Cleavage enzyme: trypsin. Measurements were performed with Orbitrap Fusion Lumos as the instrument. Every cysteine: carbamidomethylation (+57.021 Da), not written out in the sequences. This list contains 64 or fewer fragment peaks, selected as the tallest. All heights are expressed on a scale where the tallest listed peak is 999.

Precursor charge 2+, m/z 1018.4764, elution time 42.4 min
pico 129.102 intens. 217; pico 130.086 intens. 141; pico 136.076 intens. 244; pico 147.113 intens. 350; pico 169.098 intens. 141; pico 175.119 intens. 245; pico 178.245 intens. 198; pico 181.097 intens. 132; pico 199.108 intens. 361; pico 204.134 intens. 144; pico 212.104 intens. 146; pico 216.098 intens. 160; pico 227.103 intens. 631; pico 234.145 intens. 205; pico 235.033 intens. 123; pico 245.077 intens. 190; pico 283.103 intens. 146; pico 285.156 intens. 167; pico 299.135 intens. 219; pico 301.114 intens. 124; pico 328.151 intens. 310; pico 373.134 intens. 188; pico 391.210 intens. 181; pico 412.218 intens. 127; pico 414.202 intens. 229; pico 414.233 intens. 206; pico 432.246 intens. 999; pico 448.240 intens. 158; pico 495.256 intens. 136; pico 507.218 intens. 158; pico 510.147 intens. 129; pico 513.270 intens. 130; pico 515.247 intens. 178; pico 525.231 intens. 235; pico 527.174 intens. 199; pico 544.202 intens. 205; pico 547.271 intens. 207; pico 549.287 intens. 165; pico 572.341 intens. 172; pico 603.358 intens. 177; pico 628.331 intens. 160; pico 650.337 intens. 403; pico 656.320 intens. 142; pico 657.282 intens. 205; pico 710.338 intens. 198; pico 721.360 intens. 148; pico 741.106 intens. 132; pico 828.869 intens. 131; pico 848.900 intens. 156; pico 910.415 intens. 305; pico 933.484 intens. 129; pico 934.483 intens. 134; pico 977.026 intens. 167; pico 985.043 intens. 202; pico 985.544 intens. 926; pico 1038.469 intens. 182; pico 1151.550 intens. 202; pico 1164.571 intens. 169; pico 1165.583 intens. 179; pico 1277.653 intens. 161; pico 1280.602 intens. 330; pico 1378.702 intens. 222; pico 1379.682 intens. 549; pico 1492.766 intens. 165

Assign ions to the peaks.
147.113 is y1 +K; 234.145 is y2 +S; 432.246 is y4 +PT; 547.271 is y5 +D; 710.338 is y6 +Y; 910.415 is y8 +AE; 1038.469 is y9 +Q; 1151.550 is y10 +I; 1280.602 is y11 +E; 1379.682 is y12 +V; 1492.766 is y13 +I; 245.077 is b2 +DE; 373.134 is b3 +Q; 544.202 is b5 +GN; 657.282 is b6 +I; 129.102 is y1-H2O; 130.086 is y1-NH3; 414.233 is y4-H2O; 527.174 is b5-NH3; 285.156 is internal GNI; 136.076 is imm. Y

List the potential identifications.
#1 DEQGNIVEIQAEYDPTSK [firm]

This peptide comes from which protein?
Glutamine--tRNA ligase (CLI71_03010, A0A2A6EHK1), residues 442 to 459 (other genes whose proteins hold it: 13).

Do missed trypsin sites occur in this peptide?
Missed cleavages: none.